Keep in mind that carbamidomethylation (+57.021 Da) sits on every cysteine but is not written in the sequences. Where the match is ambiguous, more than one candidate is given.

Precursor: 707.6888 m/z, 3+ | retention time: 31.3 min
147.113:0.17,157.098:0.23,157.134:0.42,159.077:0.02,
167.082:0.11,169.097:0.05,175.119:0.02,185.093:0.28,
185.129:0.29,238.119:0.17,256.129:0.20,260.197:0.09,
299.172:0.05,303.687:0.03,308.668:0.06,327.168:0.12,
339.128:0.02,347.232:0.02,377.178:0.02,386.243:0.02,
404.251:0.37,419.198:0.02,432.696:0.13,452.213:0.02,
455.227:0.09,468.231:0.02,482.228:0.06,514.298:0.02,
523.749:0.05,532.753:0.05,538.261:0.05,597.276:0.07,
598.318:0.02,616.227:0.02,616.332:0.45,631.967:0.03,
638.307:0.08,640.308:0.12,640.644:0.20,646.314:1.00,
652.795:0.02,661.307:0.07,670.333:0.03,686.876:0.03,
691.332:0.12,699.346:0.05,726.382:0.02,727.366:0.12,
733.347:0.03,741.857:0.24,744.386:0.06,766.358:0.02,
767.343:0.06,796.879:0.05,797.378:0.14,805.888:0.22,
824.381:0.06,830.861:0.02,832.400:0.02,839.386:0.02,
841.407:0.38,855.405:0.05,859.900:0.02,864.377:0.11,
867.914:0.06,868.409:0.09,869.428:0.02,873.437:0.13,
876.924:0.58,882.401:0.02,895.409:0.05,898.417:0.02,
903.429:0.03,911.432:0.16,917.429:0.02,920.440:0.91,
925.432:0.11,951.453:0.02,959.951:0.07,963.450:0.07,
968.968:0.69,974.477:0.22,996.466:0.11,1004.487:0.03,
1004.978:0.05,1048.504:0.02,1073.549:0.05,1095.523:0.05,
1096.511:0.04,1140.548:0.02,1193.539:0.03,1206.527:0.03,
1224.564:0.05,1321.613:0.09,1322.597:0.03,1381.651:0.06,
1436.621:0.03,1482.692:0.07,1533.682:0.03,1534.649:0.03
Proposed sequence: LAPSAAQTGTQVTEQPDGSLK, carrying a sodium ion in place of a proton (+21.982 Da) at an undetermined site
Conf.: highly likely, 90%
Peak labels:
  646.314 y19+++
  920.440 y18++
  968.968 y19++
  876.924 y17++
  616.332 y6
  157.134 a2
  841.407 y16++
  404.251 y4
  185.129 b2
  185.093 int(PS)
  741.857 y14++
  157.098 int(PS-CO)
  805.888 y15++
  256.129 int(APS)
  147.113 y1
  238.119 int(APS-H2O)
  911.432 y18-H2O++
  797.378 y15-NH3++
  727.366 y7-NH3
  691.332 y13++
  327.168 int(APSA)
  996.466 y9
  167.082 int(PS-H2O)
  455.227 int(PSAAQ)
  260.197 y2
  868.409 y17-NH3++
  1482.692 y14
  959.951 y19-H2O++
  1381.651 y13
  308.668 y6++
  867.914 y17-H2O++
  744.386 y7
  895.409 y8
  1095.523 y10
  169.097 int(AP)
  796.879 y15-H2O++
  1004.487 y20++
  733.347 y14-NH3++
  598.318 y6-H2O
  726.382 y7-H2O
  347.232 y3
  159.077 int(SA)
  832.400 y16-H2O++
  386.243 y4-H2O

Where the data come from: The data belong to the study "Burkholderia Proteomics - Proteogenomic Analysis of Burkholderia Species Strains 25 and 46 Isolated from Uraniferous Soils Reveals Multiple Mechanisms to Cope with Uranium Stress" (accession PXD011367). Organism(s): Burkholderia sp. H5.7(2011). Conditions of this sample: strain: SRS-46; genome: SAMN08567954; material: cells; treatment: untreated (no uranium); dose: 0 µM uranium; time: 1 day; medium: 4 M medium with 0.04% yeast extract. The enzyme used for digestion was trypsin. Which instrument? Q Exactive.